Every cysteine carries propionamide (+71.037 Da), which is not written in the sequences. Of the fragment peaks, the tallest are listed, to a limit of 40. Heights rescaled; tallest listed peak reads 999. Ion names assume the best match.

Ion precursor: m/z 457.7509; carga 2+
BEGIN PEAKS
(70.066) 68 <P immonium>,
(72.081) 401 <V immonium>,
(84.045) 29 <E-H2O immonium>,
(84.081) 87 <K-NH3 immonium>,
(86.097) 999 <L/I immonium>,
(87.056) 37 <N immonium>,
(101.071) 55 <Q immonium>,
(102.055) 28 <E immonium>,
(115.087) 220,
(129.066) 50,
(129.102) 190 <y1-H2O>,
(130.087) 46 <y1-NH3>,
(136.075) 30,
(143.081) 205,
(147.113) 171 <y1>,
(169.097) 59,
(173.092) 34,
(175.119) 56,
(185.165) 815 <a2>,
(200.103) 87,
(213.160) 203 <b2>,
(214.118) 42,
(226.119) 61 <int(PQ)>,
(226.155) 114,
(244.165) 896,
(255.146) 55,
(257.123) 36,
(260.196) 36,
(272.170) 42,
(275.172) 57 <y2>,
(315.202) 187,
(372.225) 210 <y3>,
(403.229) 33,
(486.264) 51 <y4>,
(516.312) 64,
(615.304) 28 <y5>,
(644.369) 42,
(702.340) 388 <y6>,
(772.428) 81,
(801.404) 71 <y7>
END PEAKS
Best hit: IVSENPQK, 99%
Modified residues: none; Elemental formula: C39H67N11O14; Precursor error: +0.4 ppm; Bond coverage: 7 of 7; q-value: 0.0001; Neutral mass: 913.487 Da; Stretches of unproven order: none
Probably mixed in: AAGAQIQGAK (2+), giving b2 143.081, b3 200.103, y4 403.229, y5 516.312, y6 644.369, y8 772.428

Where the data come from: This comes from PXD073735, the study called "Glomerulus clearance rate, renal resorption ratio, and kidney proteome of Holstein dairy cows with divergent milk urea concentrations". Derived from Bos taurus. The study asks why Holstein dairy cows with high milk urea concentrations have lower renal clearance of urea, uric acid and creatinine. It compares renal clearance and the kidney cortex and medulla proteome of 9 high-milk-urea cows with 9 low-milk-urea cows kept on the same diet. The sample: strain: German Holstein; material: kidney cortex and medulla; medium: total mixed ration, 15% crude protein. The peptides come from proteins digested with trypsin. The spectra were recorded on Q Exactive HF.